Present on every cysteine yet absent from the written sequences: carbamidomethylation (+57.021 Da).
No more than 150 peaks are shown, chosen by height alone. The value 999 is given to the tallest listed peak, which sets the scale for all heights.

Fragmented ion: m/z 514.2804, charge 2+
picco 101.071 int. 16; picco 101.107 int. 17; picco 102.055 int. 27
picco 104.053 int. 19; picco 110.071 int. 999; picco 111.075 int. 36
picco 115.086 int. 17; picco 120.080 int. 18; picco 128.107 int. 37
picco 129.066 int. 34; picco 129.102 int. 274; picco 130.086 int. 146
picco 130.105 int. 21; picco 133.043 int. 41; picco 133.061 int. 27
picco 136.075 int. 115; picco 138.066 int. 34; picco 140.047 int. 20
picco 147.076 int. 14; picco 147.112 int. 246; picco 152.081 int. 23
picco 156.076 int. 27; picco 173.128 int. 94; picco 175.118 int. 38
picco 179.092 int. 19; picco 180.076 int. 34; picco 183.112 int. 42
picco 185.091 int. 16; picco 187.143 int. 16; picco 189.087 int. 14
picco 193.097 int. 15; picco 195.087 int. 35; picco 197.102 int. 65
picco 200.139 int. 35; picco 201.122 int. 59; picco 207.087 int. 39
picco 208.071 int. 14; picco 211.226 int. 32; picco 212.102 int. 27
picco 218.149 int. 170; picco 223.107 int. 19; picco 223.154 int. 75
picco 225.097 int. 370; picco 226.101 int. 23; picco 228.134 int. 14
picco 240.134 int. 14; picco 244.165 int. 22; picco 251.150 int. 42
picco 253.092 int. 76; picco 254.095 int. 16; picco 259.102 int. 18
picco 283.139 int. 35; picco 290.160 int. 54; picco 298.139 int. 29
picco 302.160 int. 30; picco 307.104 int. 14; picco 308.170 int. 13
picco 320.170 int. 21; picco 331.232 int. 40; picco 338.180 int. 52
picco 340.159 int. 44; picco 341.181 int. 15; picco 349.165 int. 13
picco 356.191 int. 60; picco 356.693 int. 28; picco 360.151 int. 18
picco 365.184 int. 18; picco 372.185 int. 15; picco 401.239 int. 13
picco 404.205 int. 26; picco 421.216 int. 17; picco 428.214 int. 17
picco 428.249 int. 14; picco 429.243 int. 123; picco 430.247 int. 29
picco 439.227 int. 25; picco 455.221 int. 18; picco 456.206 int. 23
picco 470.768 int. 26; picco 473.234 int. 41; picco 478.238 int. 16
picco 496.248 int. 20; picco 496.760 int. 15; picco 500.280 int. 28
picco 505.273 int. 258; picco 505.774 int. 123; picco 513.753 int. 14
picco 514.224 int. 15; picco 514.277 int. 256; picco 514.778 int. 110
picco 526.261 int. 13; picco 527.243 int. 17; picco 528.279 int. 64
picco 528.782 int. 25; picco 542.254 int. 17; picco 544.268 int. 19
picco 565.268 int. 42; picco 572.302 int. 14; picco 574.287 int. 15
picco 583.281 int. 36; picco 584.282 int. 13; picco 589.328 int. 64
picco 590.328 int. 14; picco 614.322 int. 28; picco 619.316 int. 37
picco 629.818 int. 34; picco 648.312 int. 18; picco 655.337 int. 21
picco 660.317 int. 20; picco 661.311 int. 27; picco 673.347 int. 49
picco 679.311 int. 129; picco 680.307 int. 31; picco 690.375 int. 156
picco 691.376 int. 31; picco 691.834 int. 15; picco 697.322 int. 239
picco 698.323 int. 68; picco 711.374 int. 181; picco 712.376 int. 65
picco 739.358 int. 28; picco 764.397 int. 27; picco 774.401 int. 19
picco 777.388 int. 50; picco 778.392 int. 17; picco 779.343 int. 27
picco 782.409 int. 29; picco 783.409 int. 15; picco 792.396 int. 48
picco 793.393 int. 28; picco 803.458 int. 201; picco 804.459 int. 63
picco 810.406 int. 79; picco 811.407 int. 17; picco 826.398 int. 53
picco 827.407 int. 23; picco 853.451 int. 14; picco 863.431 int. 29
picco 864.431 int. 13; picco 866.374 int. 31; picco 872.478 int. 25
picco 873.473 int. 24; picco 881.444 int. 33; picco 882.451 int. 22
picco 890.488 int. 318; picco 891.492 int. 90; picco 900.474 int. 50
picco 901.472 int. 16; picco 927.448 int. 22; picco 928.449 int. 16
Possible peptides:
* HSITGSNLAK [99%]
PTMs: none
Theoretical neutral mass: 1026.5458 Da
Precursor mass error: +0.4 ppm
Cleavages seen: 9 of 9
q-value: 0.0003
Source protein: Phosphatidylinositol-binding clathrin assembly protein LAP-like (LOC116291322, A0A6P8HNZ9)
Residues: 12-21
Neutral mass: 1026.546 Da
Marked peaks: 101.107 is immonium K | 110.071 is immonium H | 111.075 is immonium H isotope | 129.102 is y1-H2O | 130.086 is y1-NH3 | 130.105 is y1-H2O isotope | 147.112 is y1 | 197.102 is a2 | 200.139 is y2-H2O | 201.122 is y2-NH3 | 207.087 is b2-H2O | 218.149 is y2 | 225.097 is b2 | 226.101 is b2 isotope | 228.134 is internal-NL | 259.102 is internal-GSN | 283.139 is b6-H2O++ | 320.170 is b3-H2O | 331.232 is y3 | 338.180 is b3 | 340.159 is b7-H2O++ | 349.165 is b7++ | 360.151 is internal-TGSN | 372.185 is internal-GSNL | 421.216 is b4-H2O | 428.249 is y4-NH3 | 439.227 is b4 | 478.238 is b5-H2O | 496.248 is b5 | 505.273 is p-H2O++ | 505.774 is p-H2O++ isotope | 514.277 is p++ | 514.778 is p++ isotope | 565.268 is b6-H2O | 572.302 is y6-NH3 | 583.281 is b6 | 584.282 is b6 isotope | 589.328 is y6 | 590.328 is y6 isotope | 673.347 is y7-NH3 | 679.311 is b7-H2O | 690.375 is y7 | 691.376 is y7 isotope | 697.322 is b7 | 698.323 is b7 isotope | 782.409 is a8 | 783.409 is a8 isotope | 792.396 is b8-H2O | 793.393 is b8-H2O isotope | 803.458 is y8 | 804.459 is y8 isotope | 810.406 is b8 | 811.407 is b8 isotope | 853.451 is a9 | 863.431 is b9-H2O | 864.431 is b9-H2O isotope | 872.478 is y9-H2O | 881.444 is b9 | 882.451 is b9 isotope | 890.488 is y9 | 891.492 is y9 isotope

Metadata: Organism: Actinia fragacea. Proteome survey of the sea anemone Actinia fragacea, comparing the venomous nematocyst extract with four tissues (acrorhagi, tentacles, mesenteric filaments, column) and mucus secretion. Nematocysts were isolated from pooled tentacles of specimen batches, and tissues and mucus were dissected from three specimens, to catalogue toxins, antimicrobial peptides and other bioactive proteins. Enzyme: trypsin. The mass spectrometer used for acquisition was Q Exactive HF.